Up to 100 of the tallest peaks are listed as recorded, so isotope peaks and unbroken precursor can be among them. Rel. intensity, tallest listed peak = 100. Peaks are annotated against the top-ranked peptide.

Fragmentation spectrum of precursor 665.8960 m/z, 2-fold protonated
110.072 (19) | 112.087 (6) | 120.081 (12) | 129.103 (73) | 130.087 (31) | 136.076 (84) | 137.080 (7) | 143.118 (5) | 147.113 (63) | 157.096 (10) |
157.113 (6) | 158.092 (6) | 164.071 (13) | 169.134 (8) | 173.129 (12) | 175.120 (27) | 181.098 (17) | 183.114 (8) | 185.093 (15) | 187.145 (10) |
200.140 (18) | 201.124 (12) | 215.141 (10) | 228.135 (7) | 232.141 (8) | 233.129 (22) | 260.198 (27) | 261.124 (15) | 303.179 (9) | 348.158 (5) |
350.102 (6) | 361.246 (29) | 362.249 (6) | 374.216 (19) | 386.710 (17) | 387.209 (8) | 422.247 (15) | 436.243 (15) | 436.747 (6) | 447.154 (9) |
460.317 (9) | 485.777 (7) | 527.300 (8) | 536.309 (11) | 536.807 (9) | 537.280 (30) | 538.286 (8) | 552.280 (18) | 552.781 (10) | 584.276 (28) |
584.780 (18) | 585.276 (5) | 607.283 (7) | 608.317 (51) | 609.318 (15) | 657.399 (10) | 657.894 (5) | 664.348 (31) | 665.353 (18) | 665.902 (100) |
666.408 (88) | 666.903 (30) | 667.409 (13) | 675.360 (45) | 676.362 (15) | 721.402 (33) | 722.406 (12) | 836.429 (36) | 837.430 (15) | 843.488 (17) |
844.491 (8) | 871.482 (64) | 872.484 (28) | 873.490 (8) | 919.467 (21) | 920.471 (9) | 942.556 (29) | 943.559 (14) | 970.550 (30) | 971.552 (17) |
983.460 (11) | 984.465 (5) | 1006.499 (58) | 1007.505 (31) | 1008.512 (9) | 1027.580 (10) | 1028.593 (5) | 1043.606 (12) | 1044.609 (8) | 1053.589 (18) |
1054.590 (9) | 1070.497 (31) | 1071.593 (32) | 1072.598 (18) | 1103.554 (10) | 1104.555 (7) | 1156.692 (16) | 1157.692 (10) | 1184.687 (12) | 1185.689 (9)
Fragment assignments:
147.113 y1
260.198 y2
361.246 y3
460.317 y4
675.360 b6
386.710 b7++
871.482 b8
436.243 b8++
970.550 b9
485.777 b9++
1071.593 b10
536.309 b10++
1184.687 b11
129.103 y1-H2O
130.087 y1-NH3
1053.589 b10-H2O
527.300 b10-H2O++
843.488 a8
942.556 a9
1043.606 a10
1156.692 a11
665.902 parent++
112.087 imm(R-NH3)
120.081 imm(F)
362.249 y3 iso1
387.209 b7++ iso1
436.747 b8++ iso1
536.807 b10++ iso1
666.408 parent++ iso1
676.362 b6 iso1
844.491 a8 iso1
872.484 b8 iso1
873.490 b8 iso2
943.559 a9 iso1
971.552 b9 iso1
1044.609 a10 iso1
1054.590 b10-H2O iso1
1072.598 b10 iso1
1157.692 a11 iso1
1185.689 b11 iso1
Peptide call: RQVFSGPVVTLK 99%
Chemical formula: C61H103N17O16
Monoisotopic mass: 1329.7769 Da
Mass error: +0.4 ppm
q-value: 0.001
Measured neutral mass: 1329.777 Da
Apparently also in the isolation window: YPSM(+15.99)DLAYAAGR/2 at m/z 665.81, with y1 175.120, y2 232.141, b2 261.124, y3 303.179, b3 348.158, y4 374.216, y5 537.280, y6 608.317, y7 721.402, y8 836.429, y9 983.460, y10 1070.497

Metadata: The peptides come from proteins digested with trypsin. The technique used to fragment the peptides was HCD.